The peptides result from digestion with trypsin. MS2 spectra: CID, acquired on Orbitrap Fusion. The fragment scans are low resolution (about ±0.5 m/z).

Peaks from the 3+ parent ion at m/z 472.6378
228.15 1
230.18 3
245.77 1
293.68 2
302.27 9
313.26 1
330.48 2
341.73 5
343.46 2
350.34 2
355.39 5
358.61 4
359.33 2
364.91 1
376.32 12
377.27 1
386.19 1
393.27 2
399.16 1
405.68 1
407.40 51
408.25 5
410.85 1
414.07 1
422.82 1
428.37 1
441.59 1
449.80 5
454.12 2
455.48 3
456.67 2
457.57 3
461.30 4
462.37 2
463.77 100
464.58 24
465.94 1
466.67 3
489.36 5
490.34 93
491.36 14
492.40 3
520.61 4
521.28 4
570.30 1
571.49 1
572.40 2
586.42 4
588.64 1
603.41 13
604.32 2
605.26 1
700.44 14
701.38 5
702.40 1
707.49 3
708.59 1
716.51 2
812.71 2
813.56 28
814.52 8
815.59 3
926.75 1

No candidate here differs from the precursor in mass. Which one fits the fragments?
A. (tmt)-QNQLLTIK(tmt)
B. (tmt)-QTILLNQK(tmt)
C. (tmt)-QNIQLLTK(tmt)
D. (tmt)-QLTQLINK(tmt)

D
Matched b and y ions: 3 for A, 4 for B, 2 for C and 12 for D.

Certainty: almost certain
Assignments: 463.77 [b(6)++] | 490.34 [y(2)] | 407.40 [b(5)++] | 813.56 [b(5)] | 700.44 [b(4)] | 491.36 [y(2) M+1] | 603.41 [y(3)] | 376.32 [y(1)] | 302.27 [y(3)++] | 814.52 [b(5) M+1] | 701.38 [b(4) M+1] | 341.73 [b(4)-H2O++] | 586.42 [y(3)-NH3] | 716.51 [y(4)] | 604.32 [y(3) M+1] | 377.27 [y(1) M+1]